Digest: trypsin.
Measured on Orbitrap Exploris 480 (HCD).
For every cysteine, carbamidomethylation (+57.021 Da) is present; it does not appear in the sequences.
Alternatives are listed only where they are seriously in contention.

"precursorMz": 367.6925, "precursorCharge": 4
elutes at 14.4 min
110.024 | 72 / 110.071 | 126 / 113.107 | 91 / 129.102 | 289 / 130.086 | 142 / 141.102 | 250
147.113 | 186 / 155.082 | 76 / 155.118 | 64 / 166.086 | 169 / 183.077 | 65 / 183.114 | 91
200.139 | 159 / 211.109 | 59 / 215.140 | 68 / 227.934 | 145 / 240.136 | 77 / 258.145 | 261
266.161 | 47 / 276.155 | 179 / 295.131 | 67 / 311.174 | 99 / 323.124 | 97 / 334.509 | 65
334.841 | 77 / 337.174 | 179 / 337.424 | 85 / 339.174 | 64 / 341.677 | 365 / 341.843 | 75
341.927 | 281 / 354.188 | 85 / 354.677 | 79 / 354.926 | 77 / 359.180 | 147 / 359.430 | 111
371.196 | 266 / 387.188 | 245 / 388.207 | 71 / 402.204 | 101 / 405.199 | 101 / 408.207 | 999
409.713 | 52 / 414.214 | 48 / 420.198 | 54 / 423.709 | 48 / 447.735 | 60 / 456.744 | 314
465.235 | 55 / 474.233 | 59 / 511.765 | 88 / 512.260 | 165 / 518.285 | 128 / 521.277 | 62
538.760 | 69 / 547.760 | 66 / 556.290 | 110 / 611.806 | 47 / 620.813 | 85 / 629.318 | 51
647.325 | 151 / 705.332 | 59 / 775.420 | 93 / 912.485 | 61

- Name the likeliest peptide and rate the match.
  #1 NLEAQHKELEEK	almost certain, 99%

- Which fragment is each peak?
  147.113 y1; 276.155 y2; 405.199 y3; 518.285 y4; 647.325 y5; 775.420 y6; 912.485 y7; 456.744 y7(2+); 556.290 y9(2+); 371.196 y9(3+); 620.813 y10(2+); 414.214 y10(3+); 129.102 y1-H2O; 130.086 y1-NH3; 258.145 y2-H2O; 387.188 y3-H2O; 629.318 y5-H2O; 447.735 y7-H2O(2+); 511.765 y8-H2O(2+); 512.260 y8-NH3(2+); 611.806 y10-H2O(2+); 211.109 b2-NH3; 200.139 a2; 110.071 Imm-H

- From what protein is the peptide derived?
  Septin-7 (Septin7, O55131, Mus musculus), residues 388 to 399; number of other genes with the same peptide: 2.